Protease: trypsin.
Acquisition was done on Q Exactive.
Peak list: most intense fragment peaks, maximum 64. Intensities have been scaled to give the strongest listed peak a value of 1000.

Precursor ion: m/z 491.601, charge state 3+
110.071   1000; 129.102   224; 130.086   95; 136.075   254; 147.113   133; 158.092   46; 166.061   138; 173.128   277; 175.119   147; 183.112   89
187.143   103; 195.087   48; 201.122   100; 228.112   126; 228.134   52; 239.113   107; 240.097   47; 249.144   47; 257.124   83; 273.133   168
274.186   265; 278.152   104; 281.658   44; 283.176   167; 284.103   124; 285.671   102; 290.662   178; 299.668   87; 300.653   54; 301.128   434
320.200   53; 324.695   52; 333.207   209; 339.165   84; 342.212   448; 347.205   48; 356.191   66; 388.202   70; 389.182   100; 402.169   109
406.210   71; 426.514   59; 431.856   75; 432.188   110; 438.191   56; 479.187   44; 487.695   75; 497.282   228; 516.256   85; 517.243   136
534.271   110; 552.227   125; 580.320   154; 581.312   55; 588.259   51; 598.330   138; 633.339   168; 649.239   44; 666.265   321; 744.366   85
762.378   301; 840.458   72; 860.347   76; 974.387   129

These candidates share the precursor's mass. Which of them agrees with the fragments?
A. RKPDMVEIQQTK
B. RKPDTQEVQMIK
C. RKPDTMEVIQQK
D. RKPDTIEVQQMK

Final answer: D, RKPDTIEVQQMK.

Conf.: 0.99
Interpreted peaks:
147.11  y1+ +K
278.15  y2+ +M
406.21  y3+ +Q
534.27  y4+ +Q
633.34  y5+ +V
762.38  y6+ +E
497.28  b4+
249.14  b4++
598.33  b5+ +T
299.67  b5++
840.46  b7+ +IE
129.10  y1-H2O+
130.09  y1-NH3+
388.20  y3-H2O+
389.18  y3-NH3+
516.26  y4-H2O+
517.24  y4-NH3+
744.37  y6-H2O+
580.32  b5-H2O+
290.66  b5-H2O++
347.21  b6-H2O++
356.19  internal VQQ